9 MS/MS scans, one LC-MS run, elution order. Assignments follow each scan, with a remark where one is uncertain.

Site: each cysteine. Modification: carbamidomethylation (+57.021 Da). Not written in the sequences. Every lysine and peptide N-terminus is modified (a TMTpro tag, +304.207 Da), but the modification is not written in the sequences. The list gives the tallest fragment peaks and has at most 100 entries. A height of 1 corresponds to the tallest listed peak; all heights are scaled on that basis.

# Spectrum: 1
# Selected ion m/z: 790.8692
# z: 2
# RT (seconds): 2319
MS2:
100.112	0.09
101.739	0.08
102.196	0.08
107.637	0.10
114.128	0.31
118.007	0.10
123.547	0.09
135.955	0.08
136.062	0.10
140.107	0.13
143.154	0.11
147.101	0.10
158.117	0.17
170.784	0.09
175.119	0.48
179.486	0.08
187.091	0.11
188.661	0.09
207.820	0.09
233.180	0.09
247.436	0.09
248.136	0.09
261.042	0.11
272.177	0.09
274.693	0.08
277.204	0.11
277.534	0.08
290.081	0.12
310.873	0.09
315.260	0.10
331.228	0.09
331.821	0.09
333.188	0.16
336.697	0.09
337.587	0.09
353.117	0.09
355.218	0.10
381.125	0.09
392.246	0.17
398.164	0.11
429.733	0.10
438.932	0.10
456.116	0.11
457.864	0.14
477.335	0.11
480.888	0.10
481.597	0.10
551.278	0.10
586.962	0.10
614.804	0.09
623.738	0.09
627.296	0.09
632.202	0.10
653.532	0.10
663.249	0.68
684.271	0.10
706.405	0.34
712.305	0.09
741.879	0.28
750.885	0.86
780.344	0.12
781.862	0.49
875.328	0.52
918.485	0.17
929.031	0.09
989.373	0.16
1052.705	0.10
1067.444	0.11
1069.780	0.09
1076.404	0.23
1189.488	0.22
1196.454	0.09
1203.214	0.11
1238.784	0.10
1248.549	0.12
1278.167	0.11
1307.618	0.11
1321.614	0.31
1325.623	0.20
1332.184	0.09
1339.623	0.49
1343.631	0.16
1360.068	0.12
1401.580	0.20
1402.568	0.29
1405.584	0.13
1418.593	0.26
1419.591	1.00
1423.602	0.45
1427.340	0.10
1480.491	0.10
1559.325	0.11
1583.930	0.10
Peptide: SLSNPDY[+79.9663]SGTR
Confidence: very high
Precursor neutral mass: 1579.724 Da
Identified fragments:
ion	m/z
y1	175.119
y3	333.188
y6-NH3^2	381.125
b1	392.246
internal PDY[+79.9663]	456.116
a2	477.335
y5	663.249
b4	706.405
precursor-H3PO4^2	741.879
precursor-H2O^2	781.862
y7	875.328
b6	918.485
y8	989.373
y9	1076.404
y10	1189.488
b8	1248.549

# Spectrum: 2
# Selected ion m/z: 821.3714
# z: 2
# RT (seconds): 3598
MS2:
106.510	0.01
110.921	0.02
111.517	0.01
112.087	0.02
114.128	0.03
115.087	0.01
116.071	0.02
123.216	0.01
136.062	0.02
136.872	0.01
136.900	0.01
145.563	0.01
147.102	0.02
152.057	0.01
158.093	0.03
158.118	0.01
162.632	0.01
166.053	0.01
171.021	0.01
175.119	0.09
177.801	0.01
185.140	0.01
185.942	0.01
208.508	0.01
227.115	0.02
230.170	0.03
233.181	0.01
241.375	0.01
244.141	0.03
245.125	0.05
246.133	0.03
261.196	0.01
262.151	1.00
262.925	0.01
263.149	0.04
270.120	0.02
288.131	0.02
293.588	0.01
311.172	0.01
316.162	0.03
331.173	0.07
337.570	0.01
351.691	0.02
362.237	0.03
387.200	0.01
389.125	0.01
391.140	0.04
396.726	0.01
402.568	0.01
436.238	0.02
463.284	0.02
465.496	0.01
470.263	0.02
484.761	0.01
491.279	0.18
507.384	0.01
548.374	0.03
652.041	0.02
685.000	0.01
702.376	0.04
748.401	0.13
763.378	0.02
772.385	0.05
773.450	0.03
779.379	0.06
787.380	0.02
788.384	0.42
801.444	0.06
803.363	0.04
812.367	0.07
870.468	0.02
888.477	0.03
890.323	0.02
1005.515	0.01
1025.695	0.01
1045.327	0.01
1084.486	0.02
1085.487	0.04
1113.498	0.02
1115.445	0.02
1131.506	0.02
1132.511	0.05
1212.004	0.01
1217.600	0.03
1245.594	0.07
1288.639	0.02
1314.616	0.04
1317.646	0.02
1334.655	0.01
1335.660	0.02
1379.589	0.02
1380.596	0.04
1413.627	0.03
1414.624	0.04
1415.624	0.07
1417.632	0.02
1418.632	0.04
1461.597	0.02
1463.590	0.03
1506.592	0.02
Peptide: GTQADLS[+79.9663]S[+79.9663]RSR
Confidence: moderate
Close rivals: GT[+79.9663]QADLS[+79.9663]SRSR - very low
Too few site-determining ions to place the modification firmly.
Precursor neutral mass: 1640.728 Da
Identified fragments, assuming the first:
ion	m/z
imm(R-NH3)	112.087
y1-NH3	158.093
y1	175.119
y2-H2O	244.141
y2-NH3	245.125
y2	262.151
b1	362.237
b2	463.284
precursor-H3PO4^2	772.385
precursor-H2O^2	812.367
b9	1380.596

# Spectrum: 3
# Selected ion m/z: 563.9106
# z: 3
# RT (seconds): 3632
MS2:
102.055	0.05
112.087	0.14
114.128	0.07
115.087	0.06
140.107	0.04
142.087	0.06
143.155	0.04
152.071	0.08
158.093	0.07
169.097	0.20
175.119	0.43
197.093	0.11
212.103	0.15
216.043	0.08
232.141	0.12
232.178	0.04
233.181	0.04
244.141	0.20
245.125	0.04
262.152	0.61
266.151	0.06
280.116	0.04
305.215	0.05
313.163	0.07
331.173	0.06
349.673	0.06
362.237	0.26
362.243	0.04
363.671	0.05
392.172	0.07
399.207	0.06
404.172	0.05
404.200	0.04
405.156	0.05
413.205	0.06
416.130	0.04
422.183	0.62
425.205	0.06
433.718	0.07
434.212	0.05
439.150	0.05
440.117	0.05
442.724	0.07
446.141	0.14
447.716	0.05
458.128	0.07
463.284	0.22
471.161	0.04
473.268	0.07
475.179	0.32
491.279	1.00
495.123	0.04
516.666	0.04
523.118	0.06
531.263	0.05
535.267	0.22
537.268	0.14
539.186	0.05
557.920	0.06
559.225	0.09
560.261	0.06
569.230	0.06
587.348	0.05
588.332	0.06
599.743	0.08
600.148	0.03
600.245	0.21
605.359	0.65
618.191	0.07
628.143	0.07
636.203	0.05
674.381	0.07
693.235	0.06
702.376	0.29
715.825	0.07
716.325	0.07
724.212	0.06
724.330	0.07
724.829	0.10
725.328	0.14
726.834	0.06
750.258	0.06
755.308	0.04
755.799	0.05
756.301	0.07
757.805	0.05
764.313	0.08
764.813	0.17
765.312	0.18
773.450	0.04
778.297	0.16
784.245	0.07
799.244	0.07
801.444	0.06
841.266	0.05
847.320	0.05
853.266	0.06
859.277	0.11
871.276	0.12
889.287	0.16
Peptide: GEYLMDY[+79.9663]DGSR
Confidence: moderate
Close rivals: GEY[+79.9663]LMDYDGSR - very low
Too few site-determining ions to place the modification firmly.
Precursor neutral mass: 1688.710 Da
Identified fragments, assuming the first:
ion	m/z
imm(E)	102.055
imm(R-NH3)	112.087
y1-NH3	158.093
y1	175.119
imm(Y(ph))	216.043
y2-H2O	244.141
y2-NH3	245.125
y2	262.152
intact tag	305.215
b1	362.237
a2	463.284
b2-H2O	473.268
b2	491.279

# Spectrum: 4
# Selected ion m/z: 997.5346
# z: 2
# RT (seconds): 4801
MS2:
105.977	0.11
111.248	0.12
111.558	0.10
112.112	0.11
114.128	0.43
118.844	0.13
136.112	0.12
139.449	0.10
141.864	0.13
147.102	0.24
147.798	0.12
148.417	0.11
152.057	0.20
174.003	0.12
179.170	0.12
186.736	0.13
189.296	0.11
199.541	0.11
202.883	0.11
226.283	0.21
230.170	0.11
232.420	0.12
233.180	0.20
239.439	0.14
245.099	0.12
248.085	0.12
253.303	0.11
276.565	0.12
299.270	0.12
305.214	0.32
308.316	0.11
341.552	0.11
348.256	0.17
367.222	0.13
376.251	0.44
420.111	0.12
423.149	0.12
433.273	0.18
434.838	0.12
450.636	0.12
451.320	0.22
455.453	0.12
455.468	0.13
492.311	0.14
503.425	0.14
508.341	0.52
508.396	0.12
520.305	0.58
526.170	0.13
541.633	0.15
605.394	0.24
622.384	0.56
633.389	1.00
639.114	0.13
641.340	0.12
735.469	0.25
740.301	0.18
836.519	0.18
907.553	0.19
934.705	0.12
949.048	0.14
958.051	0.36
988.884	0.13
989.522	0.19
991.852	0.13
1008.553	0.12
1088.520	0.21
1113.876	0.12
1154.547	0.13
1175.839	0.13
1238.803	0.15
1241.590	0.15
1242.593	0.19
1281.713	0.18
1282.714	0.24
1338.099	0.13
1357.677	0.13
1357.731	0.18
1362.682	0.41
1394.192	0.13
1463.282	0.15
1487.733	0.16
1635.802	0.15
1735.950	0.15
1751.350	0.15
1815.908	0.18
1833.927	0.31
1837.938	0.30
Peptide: AGSLPNY[+79.9663]ATINGK
Confidence: very high
Precursor neutral mass: 1993.055 Da
Identified fragments:
ion	m/z
intact tag	305.214
a1	348.256
b1	376.251
b2	433.273
y1	451.320
a3	492.311
y2	508.341
b3	520.305
internal PNY[+79.9663]A	526.170
a4	605.394
y3	622.384
b4	633.389
y4	735.469
internal PNY[+79.9663]ATI	740.301
y5	836.519
y6	907.553
b9-H2O	1241.590
b9-H2O iso1	1242.593

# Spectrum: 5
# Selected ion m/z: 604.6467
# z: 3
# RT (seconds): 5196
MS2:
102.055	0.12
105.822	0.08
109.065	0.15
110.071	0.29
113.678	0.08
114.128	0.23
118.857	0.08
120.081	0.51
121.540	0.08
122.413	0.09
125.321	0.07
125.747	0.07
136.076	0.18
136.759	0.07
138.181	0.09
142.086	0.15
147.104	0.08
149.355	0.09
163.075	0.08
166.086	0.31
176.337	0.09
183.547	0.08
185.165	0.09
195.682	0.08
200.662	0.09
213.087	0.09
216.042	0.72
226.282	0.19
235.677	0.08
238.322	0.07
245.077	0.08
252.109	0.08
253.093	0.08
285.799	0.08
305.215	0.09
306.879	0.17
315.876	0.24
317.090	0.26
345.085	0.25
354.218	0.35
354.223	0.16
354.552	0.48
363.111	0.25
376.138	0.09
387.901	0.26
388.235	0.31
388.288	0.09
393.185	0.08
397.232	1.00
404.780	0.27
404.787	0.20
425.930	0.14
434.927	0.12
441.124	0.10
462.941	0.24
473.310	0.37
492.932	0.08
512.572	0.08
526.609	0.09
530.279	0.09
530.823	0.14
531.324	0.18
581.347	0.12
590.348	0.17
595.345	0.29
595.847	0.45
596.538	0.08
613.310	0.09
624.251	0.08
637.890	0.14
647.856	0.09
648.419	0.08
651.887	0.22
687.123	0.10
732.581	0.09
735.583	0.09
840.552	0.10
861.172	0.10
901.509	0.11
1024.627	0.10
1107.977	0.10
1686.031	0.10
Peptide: AKHDELTY[+79.9663]F
Confidence: high
Close rivals: AKHDELT[+79.9663]YF - very low
Too few site-determining ions to place the modification firmly.
Precursor neutral mass: 1810.918 Da
Identified fragments, assuming the first:
ion	m/z
imm(E)	102.055
imm(H)	110.071
imm(F)	120.081
imm(Y)	136.076
y1	166.086
imm(Y(ph))	216.042
intact tag	305.215
b2^2	404.780
b3^2	473.310
b4^2	530.823
b5^2	595.345
b6^2	651.887

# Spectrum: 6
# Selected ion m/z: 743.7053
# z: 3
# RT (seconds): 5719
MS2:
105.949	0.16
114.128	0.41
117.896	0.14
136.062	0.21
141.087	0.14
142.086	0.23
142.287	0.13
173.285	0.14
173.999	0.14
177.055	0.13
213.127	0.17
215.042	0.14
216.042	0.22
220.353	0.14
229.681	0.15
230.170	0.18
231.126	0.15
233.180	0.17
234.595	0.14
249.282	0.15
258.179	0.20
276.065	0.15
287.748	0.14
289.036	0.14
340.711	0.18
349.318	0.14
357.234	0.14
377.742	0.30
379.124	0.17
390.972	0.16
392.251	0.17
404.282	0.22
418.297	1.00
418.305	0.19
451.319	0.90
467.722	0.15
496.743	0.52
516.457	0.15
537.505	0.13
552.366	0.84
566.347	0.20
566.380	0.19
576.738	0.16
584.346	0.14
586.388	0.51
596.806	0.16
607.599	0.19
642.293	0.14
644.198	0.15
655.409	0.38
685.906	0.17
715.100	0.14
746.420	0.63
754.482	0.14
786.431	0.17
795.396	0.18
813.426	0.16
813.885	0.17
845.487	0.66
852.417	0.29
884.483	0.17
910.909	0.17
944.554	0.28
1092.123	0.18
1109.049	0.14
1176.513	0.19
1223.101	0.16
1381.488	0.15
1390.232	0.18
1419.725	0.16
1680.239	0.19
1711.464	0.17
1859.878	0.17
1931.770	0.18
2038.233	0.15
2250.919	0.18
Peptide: LPACVVDCGTGY[+79.9663]TK
Confidence: very high
Precursor neutral mass: 2228.094 Da
Identified fragments:
ion	m/z
imm(Y(ph))	216.042
b1	418.297
y1	451.319
y6-H2O^2	496.743
y2	552.366
b3	586.388
internal PACVVD	642.293
b4	746.420
y3	795.396
b5	845.487
y4	852.417
b6	944.554

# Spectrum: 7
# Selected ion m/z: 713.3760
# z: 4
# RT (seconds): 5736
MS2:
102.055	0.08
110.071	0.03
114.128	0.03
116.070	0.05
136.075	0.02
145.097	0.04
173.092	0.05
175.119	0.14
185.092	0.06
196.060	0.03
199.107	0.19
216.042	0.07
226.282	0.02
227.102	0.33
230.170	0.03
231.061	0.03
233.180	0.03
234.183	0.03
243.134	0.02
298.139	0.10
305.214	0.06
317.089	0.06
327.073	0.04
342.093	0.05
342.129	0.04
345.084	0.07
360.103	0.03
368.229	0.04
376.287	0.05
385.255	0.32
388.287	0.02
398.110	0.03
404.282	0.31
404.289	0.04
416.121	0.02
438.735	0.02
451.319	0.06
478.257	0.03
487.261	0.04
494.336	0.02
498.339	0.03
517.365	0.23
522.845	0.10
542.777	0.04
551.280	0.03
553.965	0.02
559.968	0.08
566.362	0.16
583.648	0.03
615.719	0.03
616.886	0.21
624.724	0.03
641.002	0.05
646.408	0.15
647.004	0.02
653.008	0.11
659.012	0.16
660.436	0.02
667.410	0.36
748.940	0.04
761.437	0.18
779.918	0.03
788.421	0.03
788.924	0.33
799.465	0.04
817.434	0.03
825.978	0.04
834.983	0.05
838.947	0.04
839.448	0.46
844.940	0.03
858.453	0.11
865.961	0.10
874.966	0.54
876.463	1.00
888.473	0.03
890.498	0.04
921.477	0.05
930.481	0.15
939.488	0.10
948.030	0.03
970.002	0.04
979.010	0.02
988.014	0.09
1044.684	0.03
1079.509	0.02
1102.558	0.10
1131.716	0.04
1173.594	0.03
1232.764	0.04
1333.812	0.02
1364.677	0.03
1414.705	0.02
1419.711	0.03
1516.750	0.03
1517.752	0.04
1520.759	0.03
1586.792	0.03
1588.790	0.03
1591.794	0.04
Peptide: VLEDDPEATY[+79.9663]TTSGGKIPIR
Confidence: moderate
Close rivals: VLEDDPEAT[+79.9663]YTTSGGKIPIR - very low
Too few site-determining ions to place the modification firmly.
Precursor neutral mass: 2849.475 Da
Identified fragments, assuming the first:
ion	m/z
imm(E)	102.055
imm(Y)	136.075
internal AT-CO	145.097
internal AT	173.092
y1	175.119
internal PE-CO	199.107
imm(Y(ph))	216.042
internal PE	227.102
internal DD	231.061
internal LE	243.134
internal PEA	298.139
intact tag	305.214
internal TY[+79.9663]-CO	317.089
internal TY[+79.9663]-H2O	327.073
internal EDD-H2O	342.093
internal DPE	342.129
internal TY[+79.9663]	345.084
internal EDD	360.103
y3-NH3	368.229
a1	376.287
y3	385.255
internal ATY[+79.9663]-H2O	398.110
b1	404.282
internal ATY[+79.9663]	416.121
y6^2	494.336
y4	498.339
b2	517.365
y7^2	522.845
y12^3	559.968
y8^2	566.362
y13^3	583.648
y9^2	616.886
b3	646.408
y15^3	659.012
internal GGKI	660.436
y10^2	667.410
b4	761.437
y11-H2O^2	779.918
y11^2	788.924
y12^2	839.448
b5-H2O	858.453
y13-H2O^2	865.961
y13^2	874.966
b5	876.463
y14-H2O^2	930.481
y14^2	939.488
y15-H2O^2	979.010
y15^2	988.014
y7	1044.684
b7	1102.558
y8	1131.716
b8	1173.594
y9	1232.764
y10	1333.812

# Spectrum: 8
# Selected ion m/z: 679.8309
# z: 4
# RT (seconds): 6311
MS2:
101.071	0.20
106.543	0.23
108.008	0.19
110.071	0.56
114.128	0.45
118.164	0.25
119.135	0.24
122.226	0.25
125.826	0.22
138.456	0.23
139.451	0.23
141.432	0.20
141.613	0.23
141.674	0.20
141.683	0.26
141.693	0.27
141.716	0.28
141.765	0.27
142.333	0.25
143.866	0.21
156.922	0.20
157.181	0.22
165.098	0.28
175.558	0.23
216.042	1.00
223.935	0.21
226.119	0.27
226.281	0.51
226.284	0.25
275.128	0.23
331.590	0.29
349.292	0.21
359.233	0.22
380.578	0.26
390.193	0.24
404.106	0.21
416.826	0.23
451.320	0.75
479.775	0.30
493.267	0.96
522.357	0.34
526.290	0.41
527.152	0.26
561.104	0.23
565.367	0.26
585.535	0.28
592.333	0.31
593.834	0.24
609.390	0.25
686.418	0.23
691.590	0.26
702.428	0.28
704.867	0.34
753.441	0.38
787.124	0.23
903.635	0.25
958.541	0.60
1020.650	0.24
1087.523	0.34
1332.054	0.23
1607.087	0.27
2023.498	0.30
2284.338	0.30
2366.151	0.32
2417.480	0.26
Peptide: FIHQQPQSSS[+79.9663]PVY[+79.9663]GSSAK
Confidence: low
Close rivals: FIHQQPQSS[+79.9663]SPVY[+79.9663]GSSAK - very low; FIHQQPQS[+79.9663]SSPVY[+79.9663]GSSAK - very low
Too few site-determining ions to place the modification firmly.
Precursor neutral mass: 2715.294 Da
Identified fragments, assuming the first:
ion	m/z
imm(Q)	101.071
imm(H)	110.071
imm(Y(ph))	216.042
y1	451.320
b5^2	479.775
y2	522.357
b2	565.367
b7^2	592.333
y3	609.390
b3	702.428
y5	753.441
b5	958.541

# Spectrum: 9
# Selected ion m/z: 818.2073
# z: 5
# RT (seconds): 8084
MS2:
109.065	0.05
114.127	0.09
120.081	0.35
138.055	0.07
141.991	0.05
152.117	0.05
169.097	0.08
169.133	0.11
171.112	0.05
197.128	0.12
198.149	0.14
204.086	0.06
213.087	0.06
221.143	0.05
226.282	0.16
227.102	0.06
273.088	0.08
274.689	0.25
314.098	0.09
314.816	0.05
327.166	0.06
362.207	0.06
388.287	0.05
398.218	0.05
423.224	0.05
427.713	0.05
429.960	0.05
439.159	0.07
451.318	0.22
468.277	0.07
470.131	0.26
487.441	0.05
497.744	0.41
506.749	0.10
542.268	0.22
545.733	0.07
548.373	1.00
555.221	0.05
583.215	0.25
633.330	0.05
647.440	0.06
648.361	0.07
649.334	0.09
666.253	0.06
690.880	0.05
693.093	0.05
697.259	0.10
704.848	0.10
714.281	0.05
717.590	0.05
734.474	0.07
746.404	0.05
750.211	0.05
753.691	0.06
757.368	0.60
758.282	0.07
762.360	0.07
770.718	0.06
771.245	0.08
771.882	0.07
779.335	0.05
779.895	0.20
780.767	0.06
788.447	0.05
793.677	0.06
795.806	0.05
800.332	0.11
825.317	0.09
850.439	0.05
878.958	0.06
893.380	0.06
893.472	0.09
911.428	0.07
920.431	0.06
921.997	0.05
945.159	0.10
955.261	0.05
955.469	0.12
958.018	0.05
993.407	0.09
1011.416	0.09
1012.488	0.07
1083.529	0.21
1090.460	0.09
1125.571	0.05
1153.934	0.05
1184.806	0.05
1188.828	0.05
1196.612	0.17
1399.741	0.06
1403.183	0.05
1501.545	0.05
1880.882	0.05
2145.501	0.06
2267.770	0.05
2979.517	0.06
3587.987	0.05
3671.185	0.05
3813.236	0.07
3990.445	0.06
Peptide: YSSDPTGALTEDSIDDTFLPVPEY[+79.9663]INQSVPK
Confidence: high
Precursor neutral mass: 4086.000 Da
Identified fragments:
ion	m/z
imm(F)	120.081
y2^2	274.689
internal PTGA	327.166
internal TFL	362.207
internal PVPE	423.224
y1	451.318
b1	468.277
internal PEY[+79.9663]	470.131
y2	548.373
internal PEY[+79.9663]I	583.215
y3	647.440
internal PVPEY[+79.9663]	666.253
internal PEY[+79.9663]IN	697.259
y4	734.474
b4	757.368
internal PVPEY[+79.9663]I	779.335
y10^2	779.895
internal PEY[+79.9663]INQ	825.317
b6	955.469
b7	1012.488
b8	1083.529
b9	1196.612

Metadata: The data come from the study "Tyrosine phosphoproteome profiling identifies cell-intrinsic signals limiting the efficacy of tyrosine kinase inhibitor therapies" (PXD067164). The sample analysed here came from Homo sapiens. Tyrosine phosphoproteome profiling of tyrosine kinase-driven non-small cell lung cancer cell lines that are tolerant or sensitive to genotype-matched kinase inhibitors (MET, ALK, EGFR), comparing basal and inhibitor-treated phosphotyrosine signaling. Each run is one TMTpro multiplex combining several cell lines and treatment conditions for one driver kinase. Urea lysis, reduction/alkylation, trypsin digestion, C18 desalting, TMTpro labelling and pooling, anti-phosphotyrosine (4G10, PT-66) immunoprecipitation plus Fe-NTA enrichment; 140-min C18 nanoLC gradient, DDA on Orbitrap Exploris 480. Recorded for this sample: material: cultured cancer cells; medium: RPMI-1640 with 10% FBS; extract: phosphotyrosine peptide immunoprecipitation then Fe-NTA enrichment. Proteins were cut into peptides with trypsin. The peptide ions were fragmented by HCD; the mass spectrometer was Orbitrap Exploris 480.